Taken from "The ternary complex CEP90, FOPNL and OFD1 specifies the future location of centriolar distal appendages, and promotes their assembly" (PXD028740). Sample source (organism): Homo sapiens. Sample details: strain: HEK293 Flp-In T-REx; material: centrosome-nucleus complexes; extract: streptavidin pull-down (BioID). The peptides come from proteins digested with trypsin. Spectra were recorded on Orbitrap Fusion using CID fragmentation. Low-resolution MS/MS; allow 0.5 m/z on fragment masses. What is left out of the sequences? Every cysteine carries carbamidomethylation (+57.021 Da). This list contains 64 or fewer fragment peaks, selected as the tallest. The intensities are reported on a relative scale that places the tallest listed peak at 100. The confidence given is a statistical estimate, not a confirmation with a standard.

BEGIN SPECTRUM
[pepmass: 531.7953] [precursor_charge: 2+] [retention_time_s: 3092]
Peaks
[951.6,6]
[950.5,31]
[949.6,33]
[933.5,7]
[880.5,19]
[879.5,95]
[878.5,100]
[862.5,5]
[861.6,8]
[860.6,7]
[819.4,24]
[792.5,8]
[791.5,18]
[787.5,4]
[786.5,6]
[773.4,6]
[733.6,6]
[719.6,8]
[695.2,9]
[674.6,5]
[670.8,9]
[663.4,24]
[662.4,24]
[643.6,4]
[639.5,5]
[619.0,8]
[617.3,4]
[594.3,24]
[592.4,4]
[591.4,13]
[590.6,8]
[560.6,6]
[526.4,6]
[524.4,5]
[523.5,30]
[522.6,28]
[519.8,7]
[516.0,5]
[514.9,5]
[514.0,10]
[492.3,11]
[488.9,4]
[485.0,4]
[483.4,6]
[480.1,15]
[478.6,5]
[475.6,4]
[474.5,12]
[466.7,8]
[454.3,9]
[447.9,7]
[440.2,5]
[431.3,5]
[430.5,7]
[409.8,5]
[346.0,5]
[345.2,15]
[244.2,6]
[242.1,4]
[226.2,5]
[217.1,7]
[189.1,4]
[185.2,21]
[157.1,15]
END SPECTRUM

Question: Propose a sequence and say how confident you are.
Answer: LASEAVFTPK 0.99

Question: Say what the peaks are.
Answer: 878.5 y8 | 949.6 y9 | 522.6 p-H2O++ | 819.4 b8 | 662.4 y6 | 185.2 b2 | 791.5 y7 | 157.1 a2 | 345.2 y3 | 591.4 y5 | 492.3 y4 | 454.3 b5-H2O | 792.5 y7 isotope | 861.6 y8-NH3 | 860.6 y8-H2O | 773.4 y7-H2O | 862.5 y8-NH3 isotope | 226.2 y2-H2O | 592.4 y5 isotope

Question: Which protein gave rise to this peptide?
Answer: Isoform 3 of Ligand-dependent corepressor (LCOR, Q96JN0-3), residues 534 to 543.

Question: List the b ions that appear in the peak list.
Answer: b2 and b8.

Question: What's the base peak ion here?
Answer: m/z 878.5 corresponds to y8, i.e. the last 8 residues (SEAVFTPK), charge 1+.